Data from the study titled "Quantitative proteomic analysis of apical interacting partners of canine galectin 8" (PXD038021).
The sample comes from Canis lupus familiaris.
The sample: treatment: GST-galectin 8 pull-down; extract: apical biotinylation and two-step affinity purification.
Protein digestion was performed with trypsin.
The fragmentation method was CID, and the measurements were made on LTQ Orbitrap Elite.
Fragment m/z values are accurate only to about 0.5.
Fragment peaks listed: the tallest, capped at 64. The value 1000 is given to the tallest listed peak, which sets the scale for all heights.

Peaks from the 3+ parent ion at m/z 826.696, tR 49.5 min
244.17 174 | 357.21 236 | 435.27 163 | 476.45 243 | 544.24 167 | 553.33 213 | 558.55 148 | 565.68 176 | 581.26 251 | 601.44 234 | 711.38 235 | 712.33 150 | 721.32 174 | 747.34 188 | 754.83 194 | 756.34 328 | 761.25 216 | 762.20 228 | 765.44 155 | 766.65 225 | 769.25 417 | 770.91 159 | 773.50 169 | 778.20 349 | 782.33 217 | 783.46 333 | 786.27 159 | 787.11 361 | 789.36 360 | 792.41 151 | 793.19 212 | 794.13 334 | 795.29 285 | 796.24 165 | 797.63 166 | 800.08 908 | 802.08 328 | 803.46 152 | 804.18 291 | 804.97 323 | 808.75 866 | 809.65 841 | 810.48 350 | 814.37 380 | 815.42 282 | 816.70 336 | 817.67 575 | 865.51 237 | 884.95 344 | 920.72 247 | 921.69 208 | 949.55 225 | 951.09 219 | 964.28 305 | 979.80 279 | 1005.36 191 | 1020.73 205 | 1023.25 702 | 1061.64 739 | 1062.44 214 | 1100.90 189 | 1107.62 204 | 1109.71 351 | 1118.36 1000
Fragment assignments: 244.17 y2 +PK; 357.21 y3 +L; 565.68 y10^2+; 601.44 y11^2+ +A; 949.55 y16^2+; 1023.25 y17^2+ +F; 1100.90 y19^2+ +GV; 581.26 b5; 1005.36 b17^2+; 1061.64 b18^2+ +L; 1118.36 b19^2+ +L
Leading candidate: YNGVFQEC[+47.9847]C[+57.0215]QAEDKGAC[+57.0215]LLPK 30%